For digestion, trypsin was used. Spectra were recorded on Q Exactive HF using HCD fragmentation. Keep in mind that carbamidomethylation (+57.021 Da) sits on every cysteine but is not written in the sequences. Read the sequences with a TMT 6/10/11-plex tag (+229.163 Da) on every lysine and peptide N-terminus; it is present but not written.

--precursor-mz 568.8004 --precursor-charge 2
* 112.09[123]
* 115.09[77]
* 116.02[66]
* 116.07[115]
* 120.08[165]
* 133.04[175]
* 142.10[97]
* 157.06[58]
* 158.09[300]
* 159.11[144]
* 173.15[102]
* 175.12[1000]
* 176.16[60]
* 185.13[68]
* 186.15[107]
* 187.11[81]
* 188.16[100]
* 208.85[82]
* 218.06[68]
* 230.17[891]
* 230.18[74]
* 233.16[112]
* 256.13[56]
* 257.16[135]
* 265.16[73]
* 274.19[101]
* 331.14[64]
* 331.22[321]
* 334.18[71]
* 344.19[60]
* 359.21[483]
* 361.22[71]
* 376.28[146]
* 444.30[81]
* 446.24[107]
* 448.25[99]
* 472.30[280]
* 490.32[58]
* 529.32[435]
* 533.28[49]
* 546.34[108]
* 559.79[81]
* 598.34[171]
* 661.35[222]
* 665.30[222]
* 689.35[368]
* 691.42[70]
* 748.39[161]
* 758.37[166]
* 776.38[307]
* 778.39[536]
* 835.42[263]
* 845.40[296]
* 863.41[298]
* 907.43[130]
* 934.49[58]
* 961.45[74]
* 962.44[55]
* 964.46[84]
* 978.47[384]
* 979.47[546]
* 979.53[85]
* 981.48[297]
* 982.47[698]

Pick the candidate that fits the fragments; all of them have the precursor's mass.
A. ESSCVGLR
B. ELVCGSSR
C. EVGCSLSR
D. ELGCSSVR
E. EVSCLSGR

Best fit: D
The matched b and y ions number 6 for A, 5 for B, 3 for C, 12 for D and 3 for E.

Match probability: 99%
Annotation: 112.09: R-NH3 immonium | 133.04: C(cam) immonium | 158.09: y1-NH3 | 159.11: internal SV-CO | 175.12: y1 | 187.11: internal SV | 218.06: internal GC | 230.17: intact tag | 257.16: y2-NH3 | 274.19: y2 | 331.14: internal LGC | 331.22: a1 | 344.19: y3-NH3 | 359.21: b1 | 361.22: y3 | 444.30: a2 | 448.25: y4 | 472.30: b2 | 529.32: b3 | 559.79: precursor-H2O^2 | 661.35: a4 | 665.30: y6 | 689.35: b4 | 748.39: a5 | 758.37: b5-H2O | 776.38: b5 | 778.39: y7 | 835.42: a6 | 845.40: b6-H2O | 863.41: b6